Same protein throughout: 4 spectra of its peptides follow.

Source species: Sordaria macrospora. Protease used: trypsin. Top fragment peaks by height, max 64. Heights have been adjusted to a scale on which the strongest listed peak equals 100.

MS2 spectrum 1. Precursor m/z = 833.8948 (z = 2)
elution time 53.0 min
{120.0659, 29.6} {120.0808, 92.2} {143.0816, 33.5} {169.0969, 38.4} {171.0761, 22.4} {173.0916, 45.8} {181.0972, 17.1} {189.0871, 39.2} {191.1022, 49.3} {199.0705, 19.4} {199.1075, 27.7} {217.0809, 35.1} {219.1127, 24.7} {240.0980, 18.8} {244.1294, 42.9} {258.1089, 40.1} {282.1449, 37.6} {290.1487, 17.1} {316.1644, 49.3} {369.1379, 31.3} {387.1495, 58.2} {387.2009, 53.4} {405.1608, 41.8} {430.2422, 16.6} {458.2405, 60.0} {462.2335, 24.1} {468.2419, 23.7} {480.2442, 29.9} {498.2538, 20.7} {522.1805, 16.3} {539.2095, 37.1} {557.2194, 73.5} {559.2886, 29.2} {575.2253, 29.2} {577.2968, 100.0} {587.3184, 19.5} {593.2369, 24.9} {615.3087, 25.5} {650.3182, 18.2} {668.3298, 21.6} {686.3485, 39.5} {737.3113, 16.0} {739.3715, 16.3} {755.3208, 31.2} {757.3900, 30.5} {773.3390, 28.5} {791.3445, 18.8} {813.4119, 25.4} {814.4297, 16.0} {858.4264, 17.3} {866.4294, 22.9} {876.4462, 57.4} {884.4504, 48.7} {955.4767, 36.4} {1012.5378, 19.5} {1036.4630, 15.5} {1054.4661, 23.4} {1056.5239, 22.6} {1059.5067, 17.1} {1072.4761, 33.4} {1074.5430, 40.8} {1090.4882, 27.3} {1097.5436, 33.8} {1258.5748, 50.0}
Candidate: STSESTPTPTTPAFAAT, almost certain
Fragment assignments:
| m/z | ion |
|---|---|
| 577.2968 | y6+ |
| 120.0808 | immonium F |
| 458.2405 | internal PAFAA |
| 387.1495 | b4-H2O+ |
| 876.4462 | y9+ |
| 387.2009 | internal PAFA |
| 1258.5748 | b13+ |
| 316.1644 | internal PAF |
| 191.1022 | y2+ |
| 173.0916 | y2-H2O+ |
| 244.1294 | y3-H2O+ |
| 405.1608 | b4+ |
| 1074.5430 | y11+ |
| 258.1089 | b3-H2O+ |
| 189.0871 | b2+ |
| 169.0969 | internal PA |
| 217.0809 | internal SE |
| 143.0816 | internal AA |
| 1072.4761 | b11-H2O+ |
| 480.2442 | y5+ |
| 120.0659 | y1+ |
| 575.2253 | b6-H2O+ |
| 559.2886 | y6-H2O+ |
| 199.1075 | internal TP |
| 1090.4882 | b11+ |
| 615.3087 | internal PTTPAF |
| 593.2369 | b6+ |
| 219.1127 | internal AF |
| 462.2335 | y5-H2O+ |
| 468.2419 | internal PTTPA |
| 1056.5239 | y11-H2O+ |
| 171.0761 | b2-H2O+ |
| 498.2538 | internal PTPTT |
| 199.0705 | internal SE-H2O |
| 791.3445 | b8+ |
| 858.4264 | y9-H2O+ |
| 290.1487 | internal AFA |
| 181.0972 | internal TP-H2O |

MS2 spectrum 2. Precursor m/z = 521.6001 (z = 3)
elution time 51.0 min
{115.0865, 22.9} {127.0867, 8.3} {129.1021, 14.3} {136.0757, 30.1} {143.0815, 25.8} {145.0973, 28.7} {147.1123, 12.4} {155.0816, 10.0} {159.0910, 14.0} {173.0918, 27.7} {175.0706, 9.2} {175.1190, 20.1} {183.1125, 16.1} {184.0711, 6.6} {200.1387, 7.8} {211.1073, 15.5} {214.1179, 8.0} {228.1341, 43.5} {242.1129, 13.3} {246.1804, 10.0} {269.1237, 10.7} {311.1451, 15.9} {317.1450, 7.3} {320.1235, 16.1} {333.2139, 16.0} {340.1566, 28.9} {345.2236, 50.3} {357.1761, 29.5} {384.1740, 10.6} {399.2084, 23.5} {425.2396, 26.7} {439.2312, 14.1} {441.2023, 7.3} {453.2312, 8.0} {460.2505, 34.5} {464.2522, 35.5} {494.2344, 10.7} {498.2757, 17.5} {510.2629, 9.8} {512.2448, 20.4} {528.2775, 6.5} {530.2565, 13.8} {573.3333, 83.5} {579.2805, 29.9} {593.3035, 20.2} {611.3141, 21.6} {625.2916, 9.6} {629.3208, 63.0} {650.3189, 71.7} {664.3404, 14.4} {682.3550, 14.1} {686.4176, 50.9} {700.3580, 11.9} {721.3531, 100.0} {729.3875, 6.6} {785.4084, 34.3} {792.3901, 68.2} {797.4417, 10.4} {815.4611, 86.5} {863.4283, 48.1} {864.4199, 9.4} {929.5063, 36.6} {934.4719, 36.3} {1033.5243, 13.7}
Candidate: ATSAAGAVAAAAADMSVK, almost certain
Fragment assignments:
| m/z | ion |
|---|---|
| 721.3531 | y7+ |
| 650.3189 | y6+ |
| 792.3901 | y8+ |
| 629.3208 | b8+ |
| 863.4283 | y9+ |
| 228.1341 | internal GAV |
| 934.4719 | y10+ |
| 464.2522 | y4+ |
| 579.2805 | y5+ |
| 145.0973 | a2+ |
| 173.0918 | b2+ |
| 143.0815 | internal AA |
| 115.0865 | internal AA-CO |
| 611.3141 | b8-H2O+ |
| 512.2448 | b7-H2O+ |
| 333.2139 | y3+ |
| 129.1021 | y1-H2O+ |
| 682.3550 | b9-H2O+ |
| 530.2565 | b7+ |
| 1033.5243 | y11+ |
| 242.1129 | b3-H2O+ |
| 147.1123 | y1+ |
| 700.3580 | b9+ |
| 246.1804 | y2+ |
| 155.0816 | b2-H2O+ |
| 214.1179 | internal AAA |
| 317.1450 | y6-NH3++ |

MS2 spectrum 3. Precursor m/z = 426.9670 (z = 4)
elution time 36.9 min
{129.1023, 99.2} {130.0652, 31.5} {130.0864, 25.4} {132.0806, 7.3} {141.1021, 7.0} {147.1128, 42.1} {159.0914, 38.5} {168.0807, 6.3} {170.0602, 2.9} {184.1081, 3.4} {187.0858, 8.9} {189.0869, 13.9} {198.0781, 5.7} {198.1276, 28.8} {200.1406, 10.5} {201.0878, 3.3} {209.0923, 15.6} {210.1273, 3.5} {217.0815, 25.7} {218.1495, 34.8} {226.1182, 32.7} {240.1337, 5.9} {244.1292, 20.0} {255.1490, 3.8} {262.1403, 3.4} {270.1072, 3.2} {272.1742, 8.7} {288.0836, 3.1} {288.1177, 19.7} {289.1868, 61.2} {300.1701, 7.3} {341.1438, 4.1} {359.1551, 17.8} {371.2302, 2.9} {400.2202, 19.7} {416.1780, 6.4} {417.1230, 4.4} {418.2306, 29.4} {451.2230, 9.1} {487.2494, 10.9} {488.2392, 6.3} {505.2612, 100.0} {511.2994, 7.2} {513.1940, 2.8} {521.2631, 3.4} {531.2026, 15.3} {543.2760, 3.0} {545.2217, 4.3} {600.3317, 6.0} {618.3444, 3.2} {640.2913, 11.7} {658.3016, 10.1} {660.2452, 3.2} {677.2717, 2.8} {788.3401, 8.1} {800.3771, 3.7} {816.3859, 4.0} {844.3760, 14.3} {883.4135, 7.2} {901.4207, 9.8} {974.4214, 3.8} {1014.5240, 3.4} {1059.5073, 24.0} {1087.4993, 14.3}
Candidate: DKN(+0.98)GDEKLWLSEAAK, almost certain
Fragment assignments:
| m/z | ion |
|---|---|
| 505.2612 | y5+ |
| 129.1023 | y1-H2O+ |
| 289.1868 | y3+ |
| 147.1128 | y1+ |
| 159.0914 | immonium W |
| 218.1495 | y2+ |
| 226.1182 | b2-H2O+ |
| 418.2306 | y4+ |
| 217.0815 | internal SE |
| 130.0864 | y1-NH3+ |
| 1059.5073 | a9+ |
| 244.1292 | b2+ |
| 288.1177 | internal SEA |
| 400.2202 | y4-H2O+ |
| 359.1551 | b3+ |
| 531.2026 | b5+ |
| 1087.4993 | b9+ |
| 189.0869 | internal SE-CO |
| 487.2494 | y5-H2O+ |
| 200.1406 | y2-H2O+ |
| 901.4207 | b8+ |
| 272.1742 | internal LW-CO |
| 788.3401 | b7+ |
| 300.1701 | internal LW |
| 883.4135 | b8-H2O+ |
| 416.1780 | b4+ |
| 488.2392 | y5-NH3+ |
| 600.3317 | y6-H2O+ |
| 417.1230 | internal N(+0.98)GDE |
| 341.1438 | b3-H2O+ |
| 201.0878 | internal EA |
| 618.3444 | y6+ |
| 270.1072 | internal SEA-H2O |
| 660.2452 | b6+ |
| 288.0836 | internal N(+0.98)GD |
| 371.2302 | internal EKL |
| 513.1940 | b5-H2O+ |

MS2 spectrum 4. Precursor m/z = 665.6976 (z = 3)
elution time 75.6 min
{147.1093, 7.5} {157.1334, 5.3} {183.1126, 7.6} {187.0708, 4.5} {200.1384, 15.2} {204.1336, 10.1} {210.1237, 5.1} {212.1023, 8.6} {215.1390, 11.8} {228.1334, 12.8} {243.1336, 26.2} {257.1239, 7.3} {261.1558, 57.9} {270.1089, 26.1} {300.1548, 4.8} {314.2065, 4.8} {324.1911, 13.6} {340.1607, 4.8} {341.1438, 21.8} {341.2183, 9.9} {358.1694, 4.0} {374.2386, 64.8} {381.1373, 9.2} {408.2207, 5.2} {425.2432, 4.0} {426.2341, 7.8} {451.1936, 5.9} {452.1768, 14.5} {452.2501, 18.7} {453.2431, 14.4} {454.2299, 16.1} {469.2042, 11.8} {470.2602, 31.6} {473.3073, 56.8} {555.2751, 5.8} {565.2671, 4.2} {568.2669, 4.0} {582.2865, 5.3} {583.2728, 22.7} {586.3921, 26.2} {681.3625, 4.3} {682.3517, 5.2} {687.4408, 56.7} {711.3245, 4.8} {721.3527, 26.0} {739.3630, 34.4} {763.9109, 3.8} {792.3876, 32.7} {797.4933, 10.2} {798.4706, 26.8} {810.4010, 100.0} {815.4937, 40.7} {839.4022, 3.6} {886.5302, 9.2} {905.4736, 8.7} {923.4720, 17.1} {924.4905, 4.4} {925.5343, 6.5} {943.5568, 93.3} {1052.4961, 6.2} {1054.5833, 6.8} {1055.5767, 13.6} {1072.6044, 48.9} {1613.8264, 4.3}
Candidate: QVLEPGDALEGAQTIVLGGK, almost certain
Fragment assignments:
| m/z | ion |
|---|---|
| 810.4010 | b8+ |
| 943.5568 | y10+ |
| 374.2386 | y4+ |
| 261.1558 | y3+ |
| 473.3073 | y5+ |
| 687.4408 | y7+ |
| 1072.6044 | y11+ |
| 815.4937 | y8+ |
| 739.3630 | b7+ |
| 792.3876 | b8-H2O+ |
| 470.2602 | b4+ |
| 798.4706 | y8-NH3+ |
| 586.3921 | y6+ |
| 243.1336 | internal LE |
| 270.1089 | internal PGD |
| 721.3527 | b7-H2O+ |
| 583.2728 | internal PGDALE |
| 341.1438 | internal PGDA |
| 452.2501 | b4-H2O+ |
| 923.4720 | b9+ |
| 454.2299 | internal PGDAL |
| 200.1384 | a2+ |
| 324.1911 | b3-NH3+ |
| 1055.5767 | y11-NH3+ |
| 228.1334 | b2+ |
| 215.1390 | internal TI |
| 797.4933 | y8-H2O+ |
| 204.1336 | y2+ |
| 341.2183 | b3+ |
| 886.5302 | y9+ |
| 905.4736 | b9-H2O+ |
| 257.1239 | internal GAQ |
| 1054.5833 | y11-H2O+ |
| 925.5343 | y10-H2O+ |
| 210.1237 | b2-H2O+ |
| 314.2065 | internal TIV |
| 300.1548 | internal DAL |
| 187.0708 | internal DA |
| 358.1694 | internal GAQT |

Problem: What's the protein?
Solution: Glucose-6-phosphate 1-epimerase (SMACR_04833, A0A8S8ZRA4).

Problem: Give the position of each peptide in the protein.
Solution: DKNGDEKLWLSEAAK (56-70), STSESTPTPTTPAFAAT (117-133), ATSAAGAVAAAAADMSVK (134-151), QVLEPGDALEGAQTIVLGGK (325-344).

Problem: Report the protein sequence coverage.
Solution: They cover 20% of the protein, 70 of its 346 residues.